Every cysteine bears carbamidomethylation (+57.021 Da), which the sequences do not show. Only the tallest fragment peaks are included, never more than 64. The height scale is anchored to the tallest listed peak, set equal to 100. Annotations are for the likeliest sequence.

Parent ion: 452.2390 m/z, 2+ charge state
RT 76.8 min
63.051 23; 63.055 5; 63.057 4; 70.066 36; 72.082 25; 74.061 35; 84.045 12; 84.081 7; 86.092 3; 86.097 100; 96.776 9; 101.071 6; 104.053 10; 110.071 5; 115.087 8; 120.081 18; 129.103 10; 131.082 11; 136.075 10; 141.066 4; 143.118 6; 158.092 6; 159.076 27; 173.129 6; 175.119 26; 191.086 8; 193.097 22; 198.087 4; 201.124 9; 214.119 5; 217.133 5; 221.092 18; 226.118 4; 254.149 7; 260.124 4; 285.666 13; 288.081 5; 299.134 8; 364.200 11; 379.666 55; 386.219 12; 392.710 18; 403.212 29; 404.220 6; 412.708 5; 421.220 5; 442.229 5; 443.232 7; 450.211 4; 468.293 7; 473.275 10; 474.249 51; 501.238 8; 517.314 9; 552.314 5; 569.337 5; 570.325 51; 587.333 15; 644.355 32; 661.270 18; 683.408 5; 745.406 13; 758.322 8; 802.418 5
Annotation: immonium L/I (86.097); y4 (474.249); immonium P (70.066); a1 (74.061); y6 (644.355); y3 (403.212); b2 (159.076); y1 (175.119); y8-H2O^2 (392.710); y5 (587.333); y7 (745.406); a2 (131.082); y7-H2O^2 (364.200); immonium M (104.053); b4-H2O (299.134); precursor-H2O^2 (443.232); y1-NH3 (158.092); y8 (802.418); b3 (260.124); b2-H2O (141.066)
Top candidate: TGTGIAPMR (prob. 99%)
Chemical formula: C37H66N12O12S | Error: -1.0 ppm | Explained intensity: 48% | Backbone bonds with an ion: 7 of 8 | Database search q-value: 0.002 | Termini: one end was not made by the enzyme | Order not shown by the fragments: P7-M8

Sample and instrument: Digest: trypsin. The spectra come from Q Exactive, and fragmentation was by HCD.